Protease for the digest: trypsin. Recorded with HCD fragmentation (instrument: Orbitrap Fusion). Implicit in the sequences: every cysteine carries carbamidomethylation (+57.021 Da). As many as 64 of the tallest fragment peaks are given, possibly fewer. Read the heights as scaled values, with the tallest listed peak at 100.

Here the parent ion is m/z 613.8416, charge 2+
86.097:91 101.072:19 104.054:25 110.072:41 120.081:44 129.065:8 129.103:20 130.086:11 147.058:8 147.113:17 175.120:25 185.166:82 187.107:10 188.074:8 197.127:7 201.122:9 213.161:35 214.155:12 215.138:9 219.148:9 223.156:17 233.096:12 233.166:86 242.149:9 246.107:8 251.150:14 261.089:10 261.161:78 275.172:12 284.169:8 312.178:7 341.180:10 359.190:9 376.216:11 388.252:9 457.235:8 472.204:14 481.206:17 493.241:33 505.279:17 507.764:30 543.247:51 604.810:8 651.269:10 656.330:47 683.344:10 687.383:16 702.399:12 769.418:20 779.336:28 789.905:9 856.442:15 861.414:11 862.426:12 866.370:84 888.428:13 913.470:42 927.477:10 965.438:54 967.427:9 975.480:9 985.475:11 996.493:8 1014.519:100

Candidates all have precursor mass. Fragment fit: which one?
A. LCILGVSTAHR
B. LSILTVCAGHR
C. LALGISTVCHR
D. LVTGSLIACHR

D
Matched b and y ions by option: 2 for A, 5 for B, 3 for C and 12 for D.

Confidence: 0.99
Assigned peaks:
86.10  immonium L/I
110.07  immonium H
175.12  y1
185.17  a2
201.12  int. VT
213.16  b2
246.11  int. TGS
312.18  y2
457.24  y8++
472.20  y3
507.76  y9++
543.25  y4
656.33  y5
769.42  y6
856.44  y7
913.47  y8
996.49  y9-H2O
1014.52  y9